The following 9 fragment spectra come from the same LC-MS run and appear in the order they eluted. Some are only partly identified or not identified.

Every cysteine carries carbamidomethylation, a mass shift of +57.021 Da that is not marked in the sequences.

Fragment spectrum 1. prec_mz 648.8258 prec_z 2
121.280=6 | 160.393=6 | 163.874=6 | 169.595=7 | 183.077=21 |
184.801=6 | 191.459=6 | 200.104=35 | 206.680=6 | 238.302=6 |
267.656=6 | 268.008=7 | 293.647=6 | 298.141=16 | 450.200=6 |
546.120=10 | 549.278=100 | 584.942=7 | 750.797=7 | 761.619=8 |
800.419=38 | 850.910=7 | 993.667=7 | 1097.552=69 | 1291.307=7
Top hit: AQPAEPQAEK(succ)K (prob. 45%); alternatively AQPAEPQAEKK(succ) (prob. 10%)
Precursor neutral mass: 1295.637 Da
Assignments under the best match:
183.077 → b2-NH3
200.104 → b2
298.141 → PAE internal
549.278 → y9++
800.419 → y6
1097.552 → y9

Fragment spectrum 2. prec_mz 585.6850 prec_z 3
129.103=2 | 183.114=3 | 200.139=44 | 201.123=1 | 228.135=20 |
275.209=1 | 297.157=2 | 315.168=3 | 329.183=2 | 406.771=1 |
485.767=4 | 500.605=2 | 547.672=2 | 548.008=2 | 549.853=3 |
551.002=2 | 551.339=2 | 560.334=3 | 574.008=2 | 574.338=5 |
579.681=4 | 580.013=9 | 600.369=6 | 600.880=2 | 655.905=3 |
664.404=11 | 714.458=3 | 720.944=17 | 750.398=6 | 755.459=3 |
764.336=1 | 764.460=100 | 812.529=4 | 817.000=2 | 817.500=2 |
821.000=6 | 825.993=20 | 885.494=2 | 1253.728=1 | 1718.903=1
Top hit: NLSLQTGTKPVLK(succ)KK (prob. 90%)
Mods: succinylation on K13 | Molecular formula: C78H139N21O24 | Bonds covered: 8 of 14 | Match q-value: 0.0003 | Precursor neutral mass: 1754.033 Da | Order not shown by the fragments: G7-K9, P10-K13
Assignments:
129.103 → y1-H2O
183.114 → LS-H2O internal
200.139 → a2
201.123 → LS internal
228.135 → b2
275.209 → y2
297.157 → b3-H2O
315.168 → b3
329.183 → SLQ internal
406.771 → y6++
547.672 → y14+++
548.008 → y14+++ isotope
549.853 → y9++
579.681 → p-H2O+++
580.013 → p-NH3+++
600.369 → y10++
664.404 → y11++
720.944 → y12++
755.459 → y13-H2O++
764.460 → y13++
812.529 → y6
821.000 → y14++

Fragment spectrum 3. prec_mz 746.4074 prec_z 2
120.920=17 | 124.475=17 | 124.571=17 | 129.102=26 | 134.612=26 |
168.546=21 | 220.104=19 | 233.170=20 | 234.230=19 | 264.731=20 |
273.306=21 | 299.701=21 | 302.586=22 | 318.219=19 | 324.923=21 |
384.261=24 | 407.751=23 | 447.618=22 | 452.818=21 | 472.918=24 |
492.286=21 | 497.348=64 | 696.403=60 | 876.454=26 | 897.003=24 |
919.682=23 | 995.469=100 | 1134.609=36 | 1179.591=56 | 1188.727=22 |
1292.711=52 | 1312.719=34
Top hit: KAIAIGEFDTAK(succ)K (prob. 55%); alternatively KAIAIGEFDTAKK(succ) (prob. 35%)
Precursor neutral mass: 1490.800 Da
Assignments under the best match:
129.102 → y1-H2O
384.261 → b4
497.348 → b5
995.469 → y8
1179.591 → y10

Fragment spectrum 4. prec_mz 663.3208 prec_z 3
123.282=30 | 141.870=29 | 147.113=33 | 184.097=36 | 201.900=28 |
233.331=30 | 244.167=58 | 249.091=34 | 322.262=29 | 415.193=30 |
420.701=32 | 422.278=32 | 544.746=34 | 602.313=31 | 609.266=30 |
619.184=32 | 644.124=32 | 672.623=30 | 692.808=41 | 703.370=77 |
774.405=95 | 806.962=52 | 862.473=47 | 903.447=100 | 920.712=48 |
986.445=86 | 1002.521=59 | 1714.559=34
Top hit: NAETK(succ)NLDVEATETGAPK (prob. 90%)
Mods: succinylation on K5 | Molecular formula: C82H134N22O35 | Bonds covered: 7 of 17 | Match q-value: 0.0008 | Precursor neutral mass: 1986.941 Da | Order not shown by the fragments: N1-D8, E13-A16
Assignments:
147.113 → y1
244.167 → y2
602.313 → y6
703.370 → y7
774.405 → y8
903.447 → y9
986.445 → b8
1002.521 → y10

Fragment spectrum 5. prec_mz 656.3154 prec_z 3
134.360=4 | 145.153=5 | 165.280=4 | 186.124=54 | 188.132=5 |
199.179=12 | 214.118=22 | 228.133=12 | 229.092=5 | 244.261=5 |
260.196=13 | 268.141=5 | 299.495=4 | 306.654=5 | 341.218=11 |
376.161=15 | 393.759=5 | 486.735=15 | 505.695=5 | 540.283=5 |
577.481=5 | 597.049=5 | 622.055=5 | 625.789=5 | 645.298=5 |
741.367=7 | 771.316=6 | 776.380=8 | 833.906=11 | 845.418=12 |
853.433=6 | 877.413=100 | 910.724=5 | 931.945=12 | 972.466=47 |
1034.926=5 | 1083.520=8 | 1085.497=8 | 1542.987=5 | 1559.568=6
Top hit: NVSDAM(ox)DSLSKAK(succ)EDLK (prob. 30%); alternatively NVSDAM(ox)DSLSK(succ)AKEDLK (prob. 25%)
Precursor neutral mass: 1965.924 Da
Assignments under the best match:
186.124 → a2
214.118 → b2
260.196 → y2
776.380 → y13++
877.413 → y15++

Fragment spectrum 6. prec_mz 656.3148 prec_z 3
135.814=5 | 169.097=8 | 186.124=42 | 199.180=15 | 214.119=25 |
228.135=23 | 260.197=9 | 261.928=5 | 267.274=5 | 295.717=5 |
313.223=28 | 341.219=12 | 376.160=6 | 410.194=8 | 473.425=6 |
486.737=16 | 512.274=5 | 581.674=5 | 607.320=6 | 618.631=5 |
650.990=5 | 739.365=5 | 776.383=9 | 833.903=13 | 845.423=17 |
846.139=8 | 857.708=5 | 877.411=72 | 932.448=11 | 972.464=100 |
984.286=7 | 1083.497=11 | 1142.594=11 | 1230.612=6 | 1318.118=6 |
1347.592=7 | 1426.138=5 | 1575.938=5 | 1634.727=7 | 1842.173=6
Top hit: NVSDAM(ox)DSLSKAK(succ)EDLK (prob. 35%); alternatively NVSDAM(ox)DSLSK(succ)AKEDLK (prob. 30%); alternatively NVSDAM(ox)DSLSKAKEDLK(succ) (prob. 15%)
Precursor neutral mass: 1965.923 Da
Assignments under the best match:
186.124 → a2
214.119 → b2
260.197 → y2
776.383 → y13++
833.903 → y14++
877.411 → y15++

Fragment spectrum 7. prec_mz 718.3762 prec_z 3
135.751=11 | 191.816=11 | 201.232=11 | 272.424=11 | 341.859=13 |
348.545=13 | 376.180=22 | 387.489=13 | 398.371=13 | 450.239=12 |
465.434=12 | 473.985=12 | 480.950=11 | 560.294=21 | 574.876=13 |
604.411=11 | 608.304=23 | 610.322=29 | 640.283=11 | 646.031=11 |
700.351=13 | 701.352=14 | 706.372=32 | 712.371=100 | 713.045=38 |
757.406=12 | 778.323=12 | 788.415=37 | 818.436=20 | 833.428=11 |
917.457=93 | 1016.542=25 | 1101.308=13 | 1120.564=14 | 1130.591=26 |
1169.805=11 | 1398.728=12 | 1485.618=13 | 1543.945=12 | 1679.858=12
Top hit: QPVKDGPLSTNVEAK(succ)LNDK (prob. 45%); alternatively QPVKDGPLSTNVEAKLNDK(succ) (prob. 10%)
Precursor neutral mass: 2152.107 Da
Assignments under the best match:
376.180 → y3
560.294 → b11-H2O++
608.304 → b6-NH3
610.322 → b12-NH3++
700.351 → y5-NH3
712.371 → p-H2O+++
788.415 → y6
818.436 → b8-NH3
917.457 → y7
1016.542 → y8
1120.564 → b11-NH3

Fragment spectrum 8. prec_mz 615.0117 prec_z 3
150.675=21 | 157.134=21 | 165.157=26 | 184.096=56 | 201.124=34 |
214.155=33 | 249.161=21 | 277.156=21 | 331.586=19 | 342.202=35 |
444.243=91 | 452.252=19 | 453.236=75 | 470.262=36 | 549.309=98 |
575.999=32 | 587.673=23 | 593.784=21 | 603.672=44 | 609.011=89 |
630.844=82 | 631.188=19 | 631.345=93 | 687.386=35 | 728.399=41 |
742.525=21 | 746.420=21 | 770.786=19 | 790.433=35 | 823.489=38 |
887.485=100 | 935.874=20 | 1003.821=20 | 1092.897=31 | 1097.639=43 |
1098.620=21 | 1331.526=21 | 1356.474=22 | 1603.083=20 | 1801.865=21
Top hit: QLK(succ)IYPLPHM(ox)FIVK (prob. 90%)
Mods: succinylation on K3 and oxidation on M10 | Molecular formula: C89H139N19O21S | Bonds covered: 5 of 13 | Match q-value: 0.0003 | Precursor neutral mass: 1842.013 Da | Order not shown by the fragments: Q1-K3, P6-L7, H9-K14
Assignments:
214.155 → a2
249.161 → IY-CO internal
277.156 → IY internal
342.202 → LK(succ) internal
444.243 → y7++
452.252 → b3-H2O
453.236 → b3-NH3
470.262 → b3
549.309 → y9++
609.011 → p-H2O+++
630.844 → y10++
631.345 → y10++ isotope
687.386 → y11++
728.399 → b5-H2O
746.420 → b5
790.433 → y6
823.489 → y7-CH4SO
887.485 → y7
1097.639 → y9

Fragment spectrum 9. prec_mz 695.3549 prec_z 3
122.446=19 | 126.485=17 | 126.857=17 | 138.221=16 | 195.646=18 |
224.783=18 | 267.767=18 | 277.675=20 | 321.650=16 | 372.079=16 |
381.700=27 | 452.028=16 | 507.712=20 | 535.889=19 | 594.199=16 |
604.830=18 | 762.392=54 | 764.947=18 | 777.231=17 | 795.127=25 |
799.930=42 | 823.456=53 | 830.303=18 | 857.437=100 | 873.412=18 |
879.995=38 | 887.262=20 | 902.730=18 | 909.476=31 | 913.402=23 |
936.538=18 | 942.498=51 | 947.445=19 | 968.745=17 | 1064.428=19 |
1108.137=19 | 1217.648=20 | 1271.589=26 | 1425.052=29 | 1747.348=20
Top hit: EAGIDYKIGK(succ)FPFAANSR (prob. 55%); alternatively EAGIDYK(succ)IGKFPFAANSR (prob. 30%)
Precursor neutral mass: 2083.043 Da
Assignments under the best match:
381.700 → y7++
762.392 → y7
799.930 → y13++
857.437 → y14++
909.476 → y8
942.498 → y16++

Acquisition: Taxonomy: Saccharomyces cerevisiae. The study maps lysine succinylation of proteins in purified mitochondria of Saccharomyces cerevisiae. Mitoplasts from wild type and an LSC1 deletion strain (succinyl-CoA ligase subunit) were analysed in biological triplicates, with anti-succinyllysine enrichment and a protein background aliquot. Recorded for this sample: material: mitochondria (mitoplasts); genotype: wild type; extract: anti-succinyllysine enrichment. enzyme=trypsin. Run on LTQ Orbitrap Elite, fragmented with HCD.